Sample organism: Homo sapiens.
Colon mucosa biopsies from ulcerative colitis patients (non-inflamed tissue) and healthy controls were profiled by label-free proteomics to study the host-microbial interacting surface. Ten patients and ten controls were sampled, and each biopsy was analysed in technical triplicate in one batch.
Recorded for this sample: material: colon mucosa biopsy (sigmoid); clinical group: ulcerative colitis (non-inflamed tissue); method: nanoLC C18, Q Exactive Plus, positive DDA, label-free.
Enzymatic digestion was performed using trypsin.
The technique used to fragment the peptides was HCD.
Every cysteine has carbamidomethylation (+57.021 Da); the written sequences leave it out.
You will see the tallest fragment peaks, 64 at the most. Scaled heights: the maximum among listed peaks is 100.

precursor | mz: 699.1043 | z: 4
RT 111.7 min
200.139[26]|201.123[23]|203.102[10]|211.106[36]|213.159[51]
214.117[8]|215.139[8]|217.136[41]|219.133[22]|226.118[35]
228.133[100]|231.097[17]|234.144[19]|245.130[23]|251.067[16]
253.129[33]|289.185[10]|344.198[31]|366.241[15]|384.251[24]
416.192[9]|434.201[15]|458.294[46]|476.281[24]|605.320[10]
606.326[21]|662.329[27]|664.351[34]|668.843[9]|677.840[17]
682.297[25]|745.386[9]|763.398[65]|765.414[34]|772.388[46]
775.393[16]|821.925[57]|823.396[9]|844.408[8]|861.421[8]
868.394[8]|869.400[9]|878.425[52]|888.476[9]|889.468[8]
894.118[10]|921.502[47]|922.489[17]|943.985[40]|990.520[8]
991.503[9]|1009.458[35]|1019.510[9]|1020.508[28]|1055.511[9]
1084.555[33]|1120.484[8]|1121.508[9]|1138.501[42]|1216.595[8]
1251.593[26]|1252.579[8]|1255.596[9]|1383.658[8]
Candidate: LNVTEQEKIDKLMIEMDGTENKSK [99%]
Modified residues: none
Share of listed intensity explained: 33%
Measured neutral mass: 2792.388 Da
Order not fixed by the main ion series: V3-E7, K8-M13, G18-T19, S23-K24
Marked peaks: a2 200.139 | b2-NH3 211.106 | b2 228.133 | y2 234.144 | y4 476.281 | y5 605.320 | y7-H2O 745.386 | y7 763.398 | y15-NH3(2+) 861.421 | y8 878.425 | y23(3+) 894.118 | y17(2+) 990.520 | y9 1009.458 | y10-H2O 1120.484 | y10 1138.501 | b21(2+) 1216.595 | y11 1251.593